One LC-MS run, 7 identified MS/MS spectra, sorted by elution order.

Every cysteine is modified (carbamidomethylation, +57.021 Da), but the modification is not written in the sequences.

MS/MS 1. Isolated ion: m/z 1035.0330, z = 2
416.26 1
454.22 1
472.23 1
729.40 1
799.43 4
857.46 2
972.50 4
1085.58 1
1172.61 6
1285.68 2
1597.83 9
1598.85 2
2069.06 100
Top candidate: IGATEPSQLSIDQNAQGLAR 90%
Intensity explained: 98%; Backbone bonds with an ion: 8 of 19
Assignments: 416.26 -> y(4) | 454.22 -> b(5)-H2O | 472.23 -> b(5) | 729.40 -> y(7) | 799.43 -> y(15)++ | 857.46 -> y(8) | 972.50 -> y(9) | 1085.58 -> y(10) | 1172.61 -> y(11) | 1285.68 -> y(12) | 1597.83 -> y(15) | 2069.06 -> p

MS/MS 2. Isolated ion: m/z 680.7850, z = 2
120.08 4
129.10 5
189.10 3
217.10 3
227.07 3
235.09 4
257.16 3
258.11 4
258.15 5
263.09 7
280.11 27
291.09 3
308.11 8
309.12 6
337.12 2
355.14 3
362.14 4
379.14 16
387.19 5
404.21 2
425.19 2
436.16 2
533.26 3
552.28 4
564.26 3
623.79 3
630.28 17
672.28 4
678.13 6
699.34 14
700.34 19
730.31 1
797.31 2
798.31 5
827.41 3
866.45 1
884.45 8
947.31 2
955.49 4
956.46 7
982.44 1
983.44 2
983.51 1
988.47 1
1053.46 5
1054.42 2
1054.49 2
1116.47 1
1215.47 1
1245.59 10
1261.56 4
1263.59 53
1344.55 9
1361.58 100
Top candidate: CFAGKPS(ph)EQEK 99%
Intensity explained: 28%; Backbone bonds with an ion: 6 of 10
Assignments: 120.08 -> imm. F | 258.15 -> y(2)-H2O | 280.11 -> a(2) | 308.11 -> b(2) | 379.14 -> b(3) | 387.19 -> y(3)-NH3 | 404.21 -> y(3) | 436.16 -> b(4) | 533.26 -> y(4) | 564.26 -> b(5) | 672.28 -> p-NH3++ | 699.34 -> y(6)-H3PO4 | 797.31 -> y(6) | 827.41 -> y(7)-H3PO4 | 884.45 -> y(8)-H3PO4 | 955.49 -> y(9)-H3PO4 | 982.44 -> y(8) | 1053.46 -> y(9) | 1116.47 -> b(10)-H3PO4

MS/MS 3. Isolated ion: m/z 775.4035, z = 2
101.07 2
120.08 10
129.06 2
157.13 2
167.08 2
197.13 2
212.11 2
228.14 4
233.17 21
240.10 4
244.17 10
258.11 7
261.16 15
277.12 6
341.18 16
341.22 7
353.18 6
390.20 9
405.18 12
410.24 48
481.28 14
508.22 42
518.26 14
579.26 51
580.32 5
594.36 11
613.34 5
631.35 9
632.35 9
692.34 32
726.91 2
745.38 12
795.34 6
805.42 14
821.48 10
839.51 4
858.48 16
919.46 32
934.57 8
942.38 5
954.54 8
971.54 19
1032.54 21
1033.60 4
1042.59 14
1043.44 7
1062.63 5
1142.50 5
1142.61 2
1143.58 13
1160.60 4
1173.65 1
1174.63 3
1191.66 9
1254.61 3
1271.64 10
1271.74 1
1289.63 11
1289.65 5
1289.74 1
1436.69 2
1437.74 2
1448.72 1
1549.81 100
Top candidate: IFEQLNIIAPS(ph)PK 99%
Intensity explained: 86%; Backbone bonds with an ion: 9 of 12
Assignments: 101.07 -> imm. Q | 120.08 -> imm. F | 228.14 -> internal LN | 233.17 -> a(2) | 240.10 -> internal EQ-H2O | 244.17 -> y(2) | 258.11 -> internal EQ | 261.16 -> b(2) | 277.12 -> internal FE | 390.20 -> b(3) | 405.18 -> internal FEQ | 410.24 -> y(4)-H3PO4 | 481.28 -> y(5)-H3PO4 | 508.22 -> y(4) | 518.26 -> b(4) | 579.26 -> y(5) | 594.36 -> y(6)-H3PO4 | 613.34 -> b(5)-H2O | 631.35 -> b(5) | 692.34 -> y(6) | 745.38 -> b(6) | 805.42 -> y(7) | 821.48 -> y(8)-H3PO4 | 858.48 -> b(7) | 919.46 -> y(8) | 934.57 -> y(9)-H3PO4 | 954.54 -> b(8)-NH3 | 971.54 -> b(8) | 1032.54 -> y(9) | 1042.59 -> b(9) | 1062.63 -> y(10)-H3PO4 | 1142.61 -> y(10)-H2O | 1143.58 -> y(10)-NH3 | 1160.60 -> y(10) | 1191.66 -> y(11)-H3PO4 | 1271.64 -> y(11)-H2O | 1289.63 -> b(11)-NH3 | 1289.65 -> y(11) | 1549.81 -> p

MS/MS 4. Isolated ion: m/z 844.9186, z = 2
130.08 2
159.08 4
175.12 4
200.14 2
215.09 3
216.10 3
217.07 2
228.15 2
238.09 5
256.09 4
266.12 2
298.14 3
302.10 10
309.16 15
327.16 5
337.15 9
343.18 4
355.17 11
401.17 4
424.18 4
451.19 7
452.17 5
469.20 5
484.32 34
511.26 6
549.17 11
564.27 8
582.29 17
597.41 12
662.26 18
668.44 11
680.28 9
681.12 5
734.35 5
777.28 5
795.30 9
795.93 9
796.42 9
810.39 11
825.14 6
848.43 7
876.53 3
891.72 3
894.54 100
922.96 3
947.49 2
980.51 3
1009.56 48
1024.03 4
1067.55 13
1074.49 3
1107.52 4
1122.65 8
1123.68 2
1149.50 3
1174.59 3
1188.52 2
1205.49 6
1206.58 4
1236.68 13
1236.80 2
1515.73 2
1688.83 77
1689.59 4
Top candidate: EGS(ph)VNIDPEALPLVR 99%
Intensity explained: 66%; Backbone bonds with an ion: 8 of 14
Assignments: 175.12 -> y(1) | 256.09 -> b(3)-H3PO4 | 469.20 -> b(5)-H3PO4 | 484.32 -> y(4) | 549.17 -> b(5)-H2O | 582.29 -> b(6)-H3PO4 | 597.41 -> y(5) | 662.26 -> b(6)-H2O | 668.44 -> y(6) | 680.28 -> b(6) | 777.28 -> b(7)-H2O | 795.30 -> b(7) | 795.93 -> p-H3PO4++ | 876.53 -> y(8)-H2O | 894.54 -> y(8) | 1009.56 -> y(9) | 1107.52 -> b(11)-H3PO4 | 1122.65 -> y(10) | 1205.49 -> b(11) | 1236.68 -> y(11) | 1688.83 -> p

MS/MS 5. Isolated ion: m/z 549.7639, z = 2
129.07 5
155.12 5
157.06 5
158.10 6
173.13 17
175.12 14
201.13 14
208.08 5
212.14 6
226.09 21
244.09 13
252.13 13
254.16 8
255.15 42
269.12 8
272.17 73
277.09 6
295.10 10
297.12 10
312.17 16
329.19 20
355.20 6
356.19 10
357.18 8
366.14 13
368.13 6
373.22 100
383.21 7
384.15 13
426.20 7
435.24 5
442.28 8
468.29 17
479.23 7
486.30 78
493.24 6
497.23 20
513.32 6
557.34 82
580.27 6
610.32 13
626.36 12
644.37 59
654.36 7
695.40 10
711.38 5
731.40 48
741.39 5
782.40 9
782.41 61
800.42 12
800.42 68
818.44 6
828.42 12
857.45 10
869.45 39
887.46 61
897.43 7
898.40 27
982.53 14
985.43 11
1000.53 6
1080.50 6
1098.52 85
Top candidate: LSS(ph)SSALTPR 95%
Intensity explained: 64%; Backbone bonds with an ion: 9 of 9
Assignments: 173.13 -> a(2) | 175.12 -> y(1) | 201.13 -> b(2) | 255.15 -> y(2)-NH3 | 272.17 -> y(2) | 355.20 -> y(3)-H2O | 356.19 -> y(3)-NH3 | 357.18 -> b(4)-H3PO4 | 368.13 -> b(3) | 373.22 -> y(3) | 468.29 -> y(4)-H2O | 486.30 -> y(4) | 557.34 -> y(5) | 626.36 -> y(6)-H2O | 644.37 -> y(6) | 731.40 -> y(7) | 800.42 -> y(8)-H3PO4 | 887.46 -> y(9)-H3PO4 | 898.40 -> y(8) | 985.43 -> y(9) | 1098.52 -> p

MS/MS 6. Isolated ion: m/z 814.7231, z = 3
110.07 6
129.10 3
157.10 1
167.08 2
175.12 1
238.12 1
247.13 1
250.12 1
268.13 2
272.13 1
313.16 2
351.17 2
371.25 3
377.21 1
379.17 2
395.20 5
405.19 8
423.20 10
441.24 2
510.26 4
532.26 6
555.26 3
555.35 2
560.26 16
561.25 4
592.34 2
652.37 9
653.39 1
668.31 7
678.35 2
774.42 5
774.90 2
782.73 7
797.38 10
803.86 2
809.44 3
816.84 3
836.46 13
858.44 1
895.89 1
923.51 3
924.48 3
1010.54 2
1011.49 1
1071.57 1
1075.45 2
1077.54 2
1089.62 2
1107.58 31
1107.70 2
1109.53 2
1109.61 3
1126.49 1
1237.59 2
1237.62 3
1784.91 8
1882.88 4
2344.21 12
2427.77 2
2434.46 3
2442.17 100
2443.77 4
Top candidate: (ac)-AATHHPAS(ph)PTGGKPSSPSPPSPVR 90%
Intensity explained: 73%; Backbone bonds with an ion: 9 of 23
Assignments: 110.07 -> imm. H | 157.10 -> a(2) | 167.08 -> b(2)-H2O | 175.12 -> y(1) | 268.13 -> b(3)-H2O | 272.13 -> internal PSS | 395.20 -> a(4) | 405.19 -> b(4)-H2O | 423.20 -> b(4) | 441.24 -> y(4)-NH3 | 555.26 -> b(12)-H3PO4++ | 560.26 -> b(5) | 652.37 -> y(6) | 668.31 -> b(13)++ | 774.42 -> y(16)++ | 797.38 -> b(8)-H3PO4 | 803.86 -> b(16)++ | 836.46 -> y(8) | 895.89 -> b(18)++ | 923.51 -> y(9) | 1010.54 -> y(10) | 1075.45 -> b(10)-H2O | 1107.58 -> y(11) | 1109.53 -> b(12)-H3PO4 | 1237.59 -> b(13)-H3PO4 | 1784.91 -> y(19)-H3PO4 | 1882.88 -> y(19) | 2442.17 -> p

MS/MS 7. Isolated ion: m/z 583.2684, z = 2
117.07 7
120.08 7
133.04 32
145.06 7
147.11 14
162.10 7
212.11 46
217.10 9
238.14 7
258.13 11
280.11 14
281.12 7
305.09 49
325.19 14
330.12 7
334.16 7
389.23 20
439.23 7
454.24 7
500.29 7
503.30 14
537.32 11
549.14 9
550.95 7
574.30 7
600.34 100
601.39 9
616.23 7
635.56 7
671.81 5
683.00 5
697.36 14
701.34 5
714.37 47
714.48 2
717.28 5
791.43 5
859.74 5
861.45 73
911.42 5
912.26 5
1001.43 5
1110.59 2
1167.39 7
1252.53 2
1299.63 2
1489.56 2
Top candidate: SGCFNPNLEK 98%
Intensity explained: 59%; Backbone bonds with an ion: 5 of 9
Assignments: 117.07 -> a(2) | 120.08 -> imm. F | 133.04 -> imm. C(cam) | 147.11 -> y(1) | 305.09 -> b(3) | 325.19 -> internal PNL | 389.23 -> y(3) | 600.34 -> y(5) | 697.36 -> y(6)-NH3 | 714.37 -> y(6) | 861.45 -> y(7) | 1001.43 -> b(9)-H2O

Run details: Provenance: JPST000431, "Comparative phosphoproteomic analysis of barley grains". The study asks how abscisic acid signalling through protein phosphorylation changes during after-ripening, when barley seed dormancy is lost. Phosphoproteomes of embryos from barley grains were compared. Sample details: organism: Hordeum vulgare; material: seed embryo; extract: phosphopeptide enrichment (HAMMOC). Digestion: trypsin. Mass spectrometer: TripleTOF 5600.